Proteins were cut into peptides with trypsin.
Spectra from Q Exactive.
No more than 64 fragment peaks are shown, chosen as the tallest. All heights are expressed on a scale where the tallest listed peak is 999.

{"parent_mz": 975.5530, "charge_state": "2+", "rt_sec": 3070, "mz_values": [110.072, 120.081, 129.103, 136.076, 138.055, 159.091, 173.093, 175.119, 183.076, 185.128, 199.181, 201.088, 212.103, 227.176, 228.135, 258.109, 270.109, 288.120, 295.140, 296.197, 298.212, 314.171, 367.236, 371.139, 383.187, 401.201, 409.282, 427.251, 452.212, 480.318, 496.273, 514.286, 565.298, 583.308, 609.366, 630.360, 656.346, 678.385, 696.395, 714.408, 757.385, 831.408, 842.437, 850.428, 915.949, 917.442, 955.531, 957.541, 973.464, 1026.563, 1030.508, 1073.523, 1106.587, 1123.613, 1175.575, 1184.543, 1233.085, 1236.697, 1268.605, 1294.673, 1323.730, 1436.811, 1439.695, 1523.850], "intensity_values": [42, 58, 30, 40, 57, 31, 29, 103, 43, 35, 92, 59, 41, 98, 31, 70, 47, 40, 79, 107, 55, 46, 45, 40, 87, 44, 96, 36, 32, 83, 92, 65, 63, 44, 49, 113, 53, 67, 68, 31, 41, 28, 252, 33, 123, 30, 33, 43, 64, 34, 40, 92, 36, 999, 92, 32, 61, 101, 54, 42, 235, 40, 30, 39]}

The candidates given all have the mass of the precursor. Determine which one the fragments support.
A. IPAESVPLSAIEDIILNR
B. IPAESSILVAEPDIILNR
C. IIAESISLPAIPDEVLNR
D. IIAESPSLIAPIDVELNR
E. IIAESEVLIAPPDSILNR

Final answer: C, IIAESISLPAIPDEVLNR.

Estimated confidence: near certain, 99%
Assignments:
1123.613  y10
842.437  y7
1323.730  y12
630.360  y5
175.119  y1
1236.697  y11
227.176  b2
199.181  a2
496.273  b5-H2O
696.395  b7-H2O
514.286  b5
201.088  internal AE
298.212  b3
609.366  b6-H2O
270.109  internal AES-H2O
314.171  internal IAE
401.201  internal IAES
183.076  internal AE-H2O
288.120  internal AES
1436.811  y13
1523.850  y14
427.251  b4
1106.587  y10-NH3
185.128  internal IA
1026.563  y9
955.531  y8
228.135  internal LN
714.408  b7
173.093  internal AE-CO